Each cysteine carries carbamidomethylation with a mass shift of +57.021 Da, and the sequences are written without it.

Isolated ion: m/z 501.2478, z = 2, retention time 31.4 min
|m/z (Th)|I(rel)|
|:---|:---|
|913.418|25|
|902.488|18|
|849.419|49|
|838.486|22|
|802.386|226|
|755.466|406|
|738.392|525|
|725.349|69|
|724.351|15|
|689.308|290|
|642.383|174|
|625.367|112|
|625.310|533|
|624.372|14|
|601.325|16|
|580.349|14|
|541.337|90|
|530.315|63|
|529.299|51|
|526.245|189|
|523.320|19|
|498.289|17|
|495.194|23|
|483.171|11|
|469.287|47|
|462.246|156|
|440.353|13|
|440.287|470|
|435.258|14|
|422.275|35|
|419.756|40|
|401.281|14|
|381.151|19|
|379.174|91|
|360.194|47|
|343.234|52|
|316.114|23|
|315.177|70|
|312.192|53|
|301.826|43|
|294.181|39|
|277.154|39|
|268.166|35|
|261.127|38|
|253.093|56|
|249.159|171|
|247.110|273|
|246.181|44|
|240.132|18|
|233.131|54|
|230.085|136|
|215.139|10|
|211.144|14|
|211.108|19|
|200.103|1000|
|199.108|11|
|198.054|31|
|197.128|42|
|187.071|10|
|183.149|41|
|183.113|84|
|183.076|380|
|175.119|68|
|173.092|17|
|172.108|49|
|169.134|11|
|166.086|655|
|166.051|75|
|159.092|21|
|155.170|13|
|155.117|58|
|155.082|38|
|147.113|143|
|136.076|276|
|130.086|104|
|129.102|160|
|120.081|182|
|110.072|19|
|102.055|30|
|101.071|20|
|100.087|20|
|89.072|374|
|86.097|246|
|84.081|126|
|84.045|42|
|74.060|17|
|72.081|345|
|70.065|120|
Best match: AQIYFGM[+15.9949]R [99%]
Modifications: oxidation on M7
Molecular formula: C45H68N12O12S
Calculated monoisotopic mass: 1000.4800 Da
Source protein: STI1 domain-containing protein (SMACR_01394, A0A8S8ZUE7)
Protein positions: 459-466
Precursor neutral mass: 1000.481 Da
Peaks accounted for: 175.119 y(1) +R, 379.174 y(3) +GM[+15.9949], 526.245 y(4) +F, 689.308 y(5) +Y, 802.386 y(6) +I, 200.103 b(2) +AQ, 315.177 y(3)-CH4SO, 462.246 y(4)-CH4SO, 625.310 y(5)-CH4SO, 738.392 y(6)-CH4SO, 913.418 y(7)-NH3, 183.076 b(2)-NH3, 172.108 a(2), 84.045 imm. Q-NH3, 86.097 imm. L/I, 101.071 imm. Q, 120.081 imm. F, 136.076 imm. Y
Looks chimeric with: VM[+15.9949]LTTPPVK (2+, m/z 501.29): 147.113 y(1), 246.181 y(2), 247.110 b(2), 343.234 y(3), 360.194 b(3), 440.287 y(4), 541.337 y(5), 642.383 y(6), 755.466 y(7)

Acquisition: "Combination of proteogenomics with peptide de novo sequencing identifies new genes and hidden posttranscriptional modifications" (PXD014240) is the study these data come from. Source organism: Sordaria macrospora. Experimental condition: strain: R19027 (wild type); genotype: wild type; genome: PRJNA391581; material: mycelium; time: 7 days; medium: BMM liquid medium; method: trypsin digestion, pH 8. Enzymatic digestion was performed using trypsin.